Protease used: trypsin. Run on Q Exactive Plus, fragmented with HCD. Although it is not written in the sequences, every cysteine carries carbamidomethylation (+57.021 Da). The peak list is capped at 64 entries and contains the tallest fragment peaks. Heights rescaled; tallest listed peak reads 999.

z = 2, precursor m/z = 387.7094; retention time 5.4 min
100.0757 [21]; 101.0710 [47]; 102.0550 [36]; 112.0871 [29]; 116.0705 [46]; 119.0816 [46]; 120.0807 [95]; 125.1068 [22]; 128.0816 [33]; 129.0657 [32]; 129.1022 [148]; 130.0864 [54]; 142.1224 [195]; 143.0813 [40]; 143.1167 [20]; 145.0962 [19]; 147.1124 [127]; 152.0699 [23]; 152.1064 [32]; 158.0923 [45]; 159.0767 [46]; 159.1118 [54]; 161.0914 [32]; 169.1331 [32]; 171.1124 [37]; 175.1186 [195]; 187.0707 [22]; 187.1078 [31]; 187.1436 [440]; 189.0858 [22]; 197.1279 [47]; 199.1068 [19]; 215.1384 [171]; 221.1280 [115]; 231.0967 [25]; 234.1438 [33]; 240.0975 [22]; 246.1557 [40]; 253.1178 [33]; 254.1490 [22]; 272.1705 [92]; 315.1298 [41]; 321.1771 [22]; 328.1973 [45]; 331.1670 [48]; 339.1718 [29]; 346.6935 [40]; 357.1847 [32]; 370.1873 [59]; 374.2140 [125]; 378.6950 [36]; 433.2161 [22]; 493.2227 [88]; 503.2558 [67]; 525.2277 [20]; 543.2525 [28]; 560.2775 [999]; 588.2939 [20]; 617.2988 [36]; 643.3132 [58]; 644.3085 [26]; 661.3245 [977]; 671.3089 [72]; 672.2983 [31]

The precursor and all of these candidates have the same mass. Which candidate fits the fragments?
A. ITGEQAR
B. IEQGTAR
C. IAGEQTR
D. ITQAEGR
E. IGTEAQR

Chosen: A (ITGEQAR). Tally of matched b and y ions: 8 for A, 4 for B, 3 for C, 5 for D and 6 for E.

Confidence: 99%
Interpreted peaks:
- immonium Q, 101.07
- immonium E, 102.06
- immonium R-NH3, 112.09
- y1-NH3, 158.09
- internal-TG, 159.08
- y1, 175.12
- internal-GE, 187.07
- a2, 187.14
- b2-H2O, 197.13
- b2, 215.14
- y2, 246.16
- b3-H2O, 254.15
- internal-GEQ, 315.13
- y6 2+, 331.17
- y3-NH3, 357.18
- y3, 374.21
- y4, 503.26
- y5-NH3, 543.25
- y5, 560.28
- y6-H2O, 643.31
- y6, 661.32